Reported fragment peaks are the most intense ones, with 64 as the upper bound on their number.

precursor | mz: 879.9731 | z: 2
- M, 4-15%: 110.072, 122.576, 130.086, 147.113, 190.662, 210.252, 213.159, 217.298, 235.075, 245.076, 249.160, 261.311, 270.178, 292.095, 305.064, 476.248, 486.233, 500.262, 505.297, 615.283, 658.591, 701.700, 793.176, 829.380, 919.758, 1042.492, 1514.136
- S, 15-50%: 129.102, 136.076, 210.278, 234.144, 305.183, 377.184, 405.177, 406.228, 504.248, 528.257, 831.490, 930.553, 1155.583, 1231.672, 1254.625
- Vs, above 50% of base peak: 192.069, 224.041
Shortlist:
1. YLGGHSDVVGGLVVTASK, 99%
Theoretical neutral mass: 1757.9312 Da
Precursor error: +0.3 ppm
Matched intensity: 42%
Protein: Cystathionine gamma-lyase (mccB, O05394)
Measured neutral mass: 1757.932 Da
Order taken from the database: Y1-H5, D7-V8
What each peak is:
H immonium 110.072
y1-H2O 129.102
y1-NH3 130.086
Y immonium 136.076
y1 147.113
y2 234.144
a2 249.160
int(GLV) 270.178
y3 305.183
y4 406.228
a5 500.262
y5 505.297
b5 528.257
b6 615.283
b8 829.380
y9 831.490
y10 930.553
b11 1042.492
b12 1155.583
y13 1231.672
b13 1254.625

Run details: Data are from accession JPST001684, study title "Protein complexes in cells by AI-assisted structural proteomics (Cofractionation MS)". The sample analysed here came from Bacillus subtilis subsp. subtilis str. 168. The protein sample was treated with trypsin for digestion. Data acquired on Q Exactive.